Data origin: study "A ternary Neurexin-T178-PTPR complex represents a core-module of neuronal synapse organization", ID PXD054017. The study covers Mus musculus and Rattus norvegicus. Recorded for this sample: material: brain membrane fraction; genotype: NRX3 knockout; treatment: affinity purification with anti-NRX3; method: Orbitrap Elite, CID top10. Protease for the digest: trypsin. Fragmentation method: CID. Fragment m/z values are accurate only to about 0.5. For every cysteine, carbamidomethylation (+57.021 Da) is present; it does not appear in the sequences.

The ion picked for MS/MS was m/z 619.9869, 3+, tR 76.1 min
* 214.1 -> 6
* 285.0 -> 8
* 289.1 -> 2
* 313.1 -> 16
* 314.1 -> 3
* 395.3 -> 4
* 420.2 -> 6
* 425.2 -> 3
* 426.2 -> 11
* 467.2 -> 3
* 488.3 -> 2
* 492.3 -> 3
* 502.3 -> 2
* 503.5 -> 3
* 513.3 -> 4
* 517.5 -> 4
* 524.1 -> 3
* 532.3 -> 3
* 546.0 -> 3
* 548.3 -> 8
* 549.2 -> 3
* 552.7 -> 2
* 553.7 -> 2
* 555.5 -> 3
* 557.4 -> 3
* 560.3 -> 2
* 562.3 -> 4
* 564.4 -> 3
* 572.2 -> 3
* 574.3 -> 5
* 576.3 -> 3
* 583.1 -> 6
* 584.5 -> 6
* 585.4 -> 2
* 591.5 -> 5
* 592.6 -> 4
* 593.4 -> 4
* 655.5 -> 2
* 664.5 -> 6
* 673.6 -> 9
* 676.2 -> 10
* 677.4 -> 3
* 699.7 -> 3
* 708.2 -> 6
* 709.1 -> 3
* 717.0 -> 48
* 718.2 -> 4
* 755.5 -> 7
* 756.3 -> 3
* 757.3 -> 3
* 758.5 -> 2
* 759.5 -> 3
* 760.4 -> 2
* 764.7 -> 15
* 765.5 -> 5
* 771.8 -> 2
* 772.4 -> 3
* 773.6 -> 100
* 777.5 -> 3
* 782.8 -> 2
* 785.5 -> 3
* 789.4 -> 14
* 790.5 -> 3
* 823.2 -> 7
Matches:
#1 [Formyl]-ANVISELNSILQQMNR [good, 85%]
#2 other [speculative, 15%]
Molecular formula: C77H132N24O27S
Monoisotopic mass: 1856.9414 Da
Intensity explained: 62%
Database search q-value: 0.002
Ions assigned: 214.1 [b_2], 285.0 [a_3], 289.1 [y_2], 313.1 [b_3], 420.2 [y_3], 426.2 [b_4], 513.3 [b_5], 548.3 [y_4], 549.2 [y_4 isotope], 673.6 [y_11++], 676.2 [y_5], 677.4 [y_5 isotope], 717.0 [y_12++], 764.7 [y_13-H2O++], 773.6 [y_13++], 789.4 [y_6], 790.5 [y_6 isotope]